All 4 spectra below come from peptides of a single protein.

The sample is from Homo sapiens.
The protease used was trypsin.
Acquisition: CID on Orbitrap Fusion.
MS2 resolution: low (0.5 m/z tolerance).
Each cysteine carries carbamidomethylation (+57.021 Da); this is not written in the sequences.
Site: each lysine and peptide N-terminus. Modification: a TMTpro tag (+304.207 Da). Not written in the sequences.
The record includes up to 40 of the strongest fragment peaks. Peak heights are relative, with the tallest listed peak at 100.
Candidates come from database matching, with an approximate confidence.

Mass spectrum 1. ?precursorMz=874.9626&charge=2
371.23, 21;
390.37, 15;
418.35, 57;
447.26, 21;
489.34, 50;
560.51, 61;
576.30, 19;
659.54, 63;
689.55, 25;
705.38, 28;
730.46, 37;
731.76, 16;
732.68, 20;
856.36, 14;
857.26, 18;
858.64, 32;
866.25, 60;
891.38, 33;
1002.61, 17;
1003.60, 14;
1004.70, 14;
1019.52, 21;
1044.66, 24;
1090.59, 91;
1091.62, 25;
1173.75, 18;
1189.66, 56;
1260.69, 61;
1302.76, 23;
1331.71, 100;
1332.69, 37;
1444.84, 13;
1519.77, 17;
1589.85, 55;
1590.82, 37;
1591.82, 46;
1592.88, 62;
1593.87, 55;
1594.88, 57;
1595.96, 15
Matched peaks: 447.26 -> y4, 576.30 -> y5, 705.38 -> y6, 891.38 -> y8, 1019.52 -> y9, 1090.59 -> y10, 1189.66 -> y11, 1260.69 -> y12, 1331.71 -> y13, 418.35 -> b1, 489.34 -> b2, 560.51 -> b3, 659.54 -> b4, 730.46 -> b5, 858.64 -> b6, 1044.66 -> b8, 1173.75 -> b9, 1302.76 -> b10, 390.37 -> a1, 866.25 -> parent-18^2+, 1091.62 -> y10 M+1, 1332.69 -> y13 M+1
Best hit: LAAVAQGEEENASR
Estimated confidence: high, 99%
Close rivals: -

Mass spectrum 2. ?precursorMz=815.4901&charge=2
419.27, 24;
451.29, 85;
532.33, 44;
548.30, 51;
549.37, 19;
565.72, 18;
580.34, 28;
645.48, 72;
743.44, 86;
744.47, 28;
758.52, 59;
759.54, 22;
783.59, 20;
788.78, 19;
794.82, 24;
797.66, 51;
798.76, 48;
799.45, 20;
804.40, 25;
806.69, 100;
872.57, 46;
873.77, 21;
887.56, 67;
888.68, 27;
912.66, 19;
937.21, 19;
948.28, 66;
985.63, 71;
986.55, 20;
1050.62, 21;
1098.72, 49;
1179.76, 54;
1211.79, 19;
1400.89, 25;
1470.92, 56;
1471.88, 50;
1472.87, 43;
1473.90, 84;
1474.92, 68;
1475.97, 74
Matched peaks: 451.29 -> y1, 580.34 -> y2, 743.44 -> y3, 872.57 -> y4, 985.63 -> y5, 1098.72 -> y6, 1211.79 -> y7, 419.27 -> b1, 532.33 -> b2, 645.48 -> b3, 758.52 -> b4, 887.56 -> b5, 1050.62 -> b6, 1179.76 -> b7, 806.69 -> parent-18^2+, 744.47 -> y3 M+1, 759.54 -> b4 M+1, 888.68 -> b5 M+1, 986.55 -> y5 M+1
Best hit: NLLLEYEK
Estimated confidence: high, 99%
Close rivals: -

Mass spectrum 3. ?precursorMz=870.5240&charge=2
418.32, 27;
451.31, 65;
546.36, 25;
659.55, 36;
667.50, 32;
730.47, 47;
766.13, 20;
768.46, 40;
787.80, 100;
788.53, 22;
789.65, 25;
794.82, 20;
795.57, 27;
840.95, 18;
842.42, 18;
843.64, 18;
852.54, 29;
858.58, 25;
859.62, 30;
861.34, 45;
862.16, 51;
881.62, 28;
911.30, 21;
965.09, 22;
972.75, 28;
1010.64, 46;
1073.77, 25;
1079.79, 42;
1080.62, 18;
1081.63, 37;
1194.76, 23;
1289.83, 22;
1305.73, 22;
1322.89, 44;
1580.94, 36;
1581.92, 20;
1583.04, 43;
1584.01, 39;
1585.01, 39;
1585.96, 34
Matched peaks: 451.31 -> y1, 667.50 -> y3, 768.46 -> y4, 881.62 -> y5, 1010.64 -> y6, 1081.63 -> y7, 1194.76 -> y8, 1322.89 -> y9, 418.32 -> b1, 546.36 -> b2, 659.55 -> b3, 730.47 -> b4, 859.62 -> b5, 972.75 -> b6, 1073.77 -> b7, 1289.83 -> b9, 1305.73 -> y9-17, 861.34 -> parent-18^2+
Best hit: IQLAEITSEK
Estimated confidence: high, 99%
Close rivals: -

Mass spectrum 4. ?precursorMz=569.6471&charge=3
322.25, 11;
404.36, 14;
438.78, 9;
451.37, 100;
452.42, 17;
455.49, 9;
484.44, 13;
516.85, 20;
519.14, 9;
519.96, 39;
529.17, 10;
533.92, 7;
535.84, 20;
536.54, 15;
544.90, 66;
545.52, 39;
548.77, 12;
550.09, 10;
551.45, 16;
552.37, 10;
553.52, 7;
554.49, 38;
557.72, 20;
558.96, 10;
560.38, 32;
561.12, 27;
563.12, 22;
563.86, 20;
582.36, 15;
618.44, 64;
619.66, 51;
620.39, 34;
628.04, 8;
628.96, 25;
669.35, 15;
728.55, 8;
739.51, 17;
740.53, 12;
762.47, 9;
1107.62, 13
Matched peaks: 451.37 -> y1, 582.36 -> y2, 669.35 -> y3, 762.47 -> b4, 455.49 -> b5^2+, 519.96 -> b6^2+, 628.96 -> b8^2+, 1107.62 -> b7-18, 554.49 -> b7-18^2+, 452.42 -> y1 M+1
Best hit: ISQEFESMK
Estimated confidence: high, 99%
Close rivals: -

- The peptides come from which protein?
  GRIP and coiled-coil domain-containing protein 2 (GCC2, Q8IWJ2).